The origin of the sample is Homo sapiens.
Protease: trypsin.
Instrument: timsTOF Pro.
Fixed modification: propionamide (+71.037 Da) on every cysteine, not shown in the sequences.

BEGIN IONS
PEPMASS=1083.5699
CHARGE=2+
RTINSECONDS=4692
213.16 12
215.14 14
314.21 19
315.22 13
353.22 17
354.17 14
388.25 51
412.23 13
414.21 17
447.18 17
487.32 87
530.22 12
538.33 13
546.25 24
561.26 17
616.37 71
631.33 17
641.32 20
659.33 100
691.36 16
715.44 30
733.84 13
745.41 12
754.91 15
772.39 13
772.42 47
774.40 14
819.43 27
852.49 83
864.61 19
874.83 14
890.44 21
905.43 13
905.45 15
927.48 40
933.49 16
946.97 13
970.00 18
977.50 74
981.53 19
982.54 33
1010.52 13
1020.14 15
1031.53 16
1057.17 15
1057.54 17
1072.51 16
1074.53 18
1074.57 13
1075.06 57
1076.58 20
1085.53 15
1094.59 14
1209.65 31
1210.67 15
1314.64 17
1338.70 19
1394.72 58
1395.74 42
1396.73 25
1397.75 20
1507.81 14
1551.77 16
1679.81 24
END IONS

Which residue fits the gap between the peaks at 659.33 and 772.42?
The separation is 113.09, consistent with leucine or isoleucine (L/I) at residue mass 113.08.

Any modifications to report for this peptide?
No, nothing to report.

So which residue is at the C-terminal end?
K = lysine.

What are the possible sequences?
IVTSEELGQDLEHVEVLQK [confident]

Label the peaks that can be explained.
b6 659.33
y4 487.32
y7 852.49
y17²⁺ 977.50
y5 616.37
y12 1394.72
prec-NH3²⁺ 1075.06
y3 388.25
b7 772.42
y10 1209.65
y6 715.44
b15 1679.81
b6-H2O 641.32
y8 981.53
b3 314.21
int TSEE 447.18
a6 631.33
b12 1314.64
b10 1072.51
y13 1507.81
prec-H2O²⁺ 1074.57
b18²⁺ 1010.52
y13-H2O²⁺ 745.41
b2 213.16

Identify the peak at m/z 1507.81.
m/z 1507.81 is y13: the last 13 residues (LGQDLEHVEVLQK), charge 1+.

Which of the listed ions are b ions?
b2, b3, b6, b7, b10, b12, b15 and b18.